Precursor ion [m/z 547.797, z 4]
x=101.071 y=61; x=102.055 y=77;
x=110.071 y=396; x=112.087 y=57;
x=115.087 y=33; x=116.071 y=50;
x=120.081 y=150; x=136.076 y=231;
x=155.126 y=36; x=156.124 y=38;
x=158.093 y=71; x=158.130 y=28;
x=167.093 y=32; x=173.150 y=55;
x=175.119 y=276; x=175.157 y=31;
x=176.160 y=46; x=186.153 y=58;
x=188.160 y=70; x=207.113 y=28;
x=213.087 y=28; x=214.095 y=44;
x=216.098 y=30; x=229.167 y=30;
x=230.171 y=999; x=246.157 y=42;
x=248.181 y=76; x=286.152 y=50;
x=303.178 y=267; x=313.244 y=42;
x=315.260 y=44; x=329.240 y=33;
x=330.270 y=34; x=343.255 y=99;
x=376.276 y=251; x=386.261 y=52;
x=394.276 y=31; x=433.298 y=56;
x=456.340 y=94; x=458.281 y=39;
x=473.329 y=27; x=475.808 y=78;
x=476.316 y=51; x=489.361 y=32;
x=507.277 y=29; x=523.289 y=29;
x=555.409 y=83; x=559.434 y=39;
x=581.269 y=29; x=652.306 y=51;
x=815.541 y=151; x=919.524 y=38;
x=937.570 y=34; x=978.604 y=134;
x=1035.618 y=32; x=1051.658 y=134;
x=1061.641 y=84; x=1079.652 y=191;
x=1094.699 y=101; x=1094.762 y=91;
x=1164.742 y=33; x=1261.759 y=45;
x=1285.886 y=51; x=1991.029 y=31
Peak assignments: 175.12 = y1 +R, 303.18 = y2 +Q, 581.27 = y4 +YD, 652.31 = y5 +A, 329.24 = b1 +(tmt)-V, 458.28 = b2 +E, 815.54 = b3 +K(tmt), 978.60 = b4 +Y, 1079.65 = b5 +T, 158.09 = y1-NH3, 286.15 = y2-NH3, 1061.64 = b5-H2O, 1261.76 = b7-H2O, 1051.66 = a5, 101.07 = imm(Q), 102.06 = imm(E), 112.09 = imm(R-NH3), 136.08 = imm(Y), 230.17 = intact tag
ID: (tmt)-VEK(tmt)YTISQEAYDQR - near certain, 99%
Mods: a TMT 6/10/11-plex tag on the N-terminus and a TMT 6/10/11-plex tag on K3; Chemical formula: C91[13C]8H156N22[15N]2O31; Calculated monoisotopic mass: 2187.1577 Da; Matched intensity: 52%; Residues whose order the peaks leave open: I6-E9, Y11-D12

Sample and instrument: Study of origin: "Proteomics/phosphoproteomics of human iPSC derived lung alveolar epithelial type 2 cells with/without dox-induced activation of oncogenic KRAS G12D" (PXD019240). The sample analysed here came from Homo sapiens. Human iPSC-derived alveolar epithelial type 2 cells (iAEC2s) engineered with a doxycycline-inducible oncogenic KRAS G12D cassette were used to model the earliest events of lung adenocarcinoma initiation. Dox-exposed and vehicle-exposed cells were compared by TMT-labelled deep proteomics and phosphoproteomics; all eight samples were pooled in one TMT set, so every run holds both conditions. Recorded for this sample: strain: iPSC line with NKX2-1 GFP and SFTPC tdTomato reporters; material: iPSC-derived alveolar epithelial type 2 cells; genotype: doxycycline-inducible KRAS G12D in AAVS1; extract: whole proteome; tmt mix: doxycycline vs vehicle. The protease used was trypsin. Which instrument? Q Exactive HF-X. Processing: isotope clusters collapsed and converted to charge 1; other peaks left as measured.